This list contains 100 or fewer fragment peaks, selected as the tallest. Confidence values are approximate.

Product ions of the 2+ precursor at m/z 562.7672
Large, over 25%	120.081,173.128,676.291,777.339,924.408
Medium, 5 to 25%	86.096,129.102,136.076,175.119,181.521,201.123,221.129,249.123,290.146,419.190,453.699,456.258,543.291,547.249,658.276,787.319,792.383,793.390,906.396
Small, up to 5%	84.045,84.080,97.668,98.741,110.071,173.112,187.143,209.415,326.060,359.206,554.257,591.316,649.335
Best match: SIFTEQEDR - high
Mods: none
Theoretical neutral mass: 1123.5146 Da
Mass error: +4.7 ppm
Share of listed intensity explained: 80%
Bonds covered: 7 of 8
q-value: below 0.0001
Protein match: SWI2/SNF2 ISWI-like SANT (SANT, S8GK42)
Residues: 1092-1100
Order taken from the database: S1-I2
Fragment ions:
m/z 84.045: imm(E-H2O)
m/z 86.096: imm(L/I)
m/z 120.081: imm(F)
m/z 173.128: a(2)
m/z 175.119: y(1)
m/z 201.123: b(2)
m/z 221.129: internal FT-CO
m/z 249.123: internal FT
m/z 290.146: y(2)
m/z 419.190: y(3)
m/z 453.699: y(7)-H2O++
m/z 547.249: y(4)
m/z 554.257: prec-NH3++
m/z 658.276: y(5)-H2O
m/z 676.291: y(5)
m/z 777.339: y(6)
m/z 906.396: y(7)-H2O
m/z 924.408: y(7)

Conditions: The sample material stems from Toxoplasma gondii ME49. The sample: strain: ME49; extract: in-gel tryptic digest. Proteins were subjected to digestion with trypsin. Measurements were performed with Orbitrap Eclipse as the instrument.